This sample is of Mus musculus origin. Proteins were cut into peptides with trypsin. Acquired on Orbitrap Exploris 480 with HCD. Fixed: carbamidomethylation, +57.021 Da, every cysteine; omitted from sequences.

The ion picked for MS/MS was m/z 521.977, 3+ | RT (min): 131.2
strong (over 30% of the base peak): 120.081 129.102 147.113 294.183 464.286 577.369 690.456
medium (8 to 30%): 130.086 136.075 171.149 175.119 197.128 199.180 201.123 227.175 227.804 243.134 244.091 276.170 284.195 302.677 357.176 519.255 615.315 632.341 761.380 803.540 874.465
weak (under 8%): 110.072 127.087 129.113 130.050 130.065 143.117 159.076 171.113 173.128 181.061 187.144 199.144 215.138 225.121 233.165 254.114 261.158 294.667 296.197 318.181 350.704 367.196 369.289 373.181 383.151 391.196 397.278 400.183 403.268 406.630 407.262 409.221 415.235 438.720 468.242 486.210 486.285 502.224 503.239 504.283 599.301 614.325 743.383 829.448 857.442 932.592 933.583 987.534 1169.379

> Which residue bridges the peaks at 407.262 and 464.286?
The separation is 57.024, consistent with glycine (G) at residue mass 57.021.

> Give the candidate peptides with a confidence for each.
{"FKDQLELLLGLFK": 0.99}

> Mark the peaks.
m/z 147.113: y1
m/z 294.183: y2
m/z 407.262: y3
m/z 464.286: y4
m/z 577.369: y5
m/z 690.456: y6
m/z 803.540: y7
m/z 932.592: y8
m/z 276.170: b2
m/z 391.196: b3
m/z 519.255: b4
m/z 632.341: b5
m/z 761.380: b6
m/z 874.465: b7
m/z 987.534: b8
m/z 129.102: y1-H2O
m/z 130.086: y1-NH3
m/z 373.181: b3-H2O
m/z 502.224: b4-NH3
m/z 614.325: b5-H2O
m/z 615.315: b5-NH3
m/z 743.383: b6-H2O
m/z 857.442: b7-NH3
m/z 143.117: internal LG-CO
m/z 171.113: internal LG
m/z 199.180: internal LL-CO
m/z 215.138: internal LE-CO
m/z 225.121: internal LE-H2O
m/z 227.175: internal LL
m/z 233.165: internal LF-CO
m/z 243.134: internal LE
m/z 244.091: internal DQ
m/z 261.158: internal LF
m/z 284.195: internal LLG
m/z 318.181: internal GLF
m/z 357.176: internal DQL
m/z 397.278: internal LLLG
m/z 120.081: F immonium

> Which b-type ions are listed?
b2, b3, b4, b5, b6, b7 and b8.

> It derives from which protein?
Protein-lysine N-trimethyltransferase SMYD5 (Smyd5, Q3TYX3), residues 212 to 224.

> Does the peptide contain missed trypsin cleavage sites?
1 missed, following K2.

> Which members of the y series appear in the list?
y1, y2, y3, y4, y5, y6, y7 and y8.